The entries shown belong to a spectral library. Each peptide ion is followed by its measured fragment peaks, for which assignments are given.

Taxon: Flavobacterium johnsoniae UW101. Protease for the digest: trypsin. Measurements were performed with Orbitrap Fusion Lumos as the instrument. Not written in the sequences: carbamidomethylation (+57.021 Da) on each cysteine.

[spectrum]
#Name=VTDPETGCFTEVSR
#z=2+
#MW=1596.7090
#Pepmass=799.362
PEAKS
173.128 ... 9 a(2)
175.118 ... 6 y(1)
183.112 ... 10 b(2)-18
185.091 ... 8 DP-28 internal
195.076 ... 2
196.060 ... 2
199.107 ... 15 PE-28 internal
201.123 ... 9 b(2)
213.086 ... 8 DP internal
217.082 ... 2 TD internal
227.102 ... 29 PE internal
262.150 ... 13 y(2)
298.102 ... 1
298.139 ... 13 b(3)-18
310.140 ... 7 PET-18 internal
314.135 ... 2 TDP internal
316.150 ... 6 b(3)
319.107 ... 2 TGC internal
324.118 ... 4 DPE-18 internal
328.150 ... 12 PET internal
342.129 ... 8 DPE internal
361.219 ... 11 y(3)
373.496 ... 1
385.171 ... 2 PETG internal
398.154 ... 1
398.204 ... 1
402.198 ... 1
425.167 ... 4
443.176 ... 4 TDPE internal
478.720 ... 1
482.187 ... 1
490.262 ... 7 y(4)
517.209 ... 2
528.742 ... 2 y(9)(2+)
542.239 ... 2
545.203 ... 2 PETGC internal
576.291 ... 2
577.209 ... 2
591.309 ... 16 y(5)
623.779 ... 5
632.785 ... 25 y(11)-18(2+)
641.790 ... 59 y(11)(2+)
674.263 ... 1
681.297 ... 3
681.789 ... 2
690.301 ... 3 y(12)-18(2+)
699.304 ... 2 y(12)(2+)
738.378 ... 22 y(6)
768.684 ... 1
898.408 ... 22 y(7)
937.419 ... 1 y(8)-18
938.404 ... 1 y(8)-17
955.430 ... 78 y(8)
1021.439 ... 2
1038.467 ... 5 y(9)-18
1056.477 ... 100 y(9)
1167.511 ... 10 y(10)-18
1185.520 ... 33 y(10)
1248.552 ... 2
1264.570 ... 4 y(11)-18
1282.572 ... 77 y(11)
1397.601 ... 16 y(12)
1498.640 ... 3 y(13)
1508.633 ... 2
Reliability: almost certain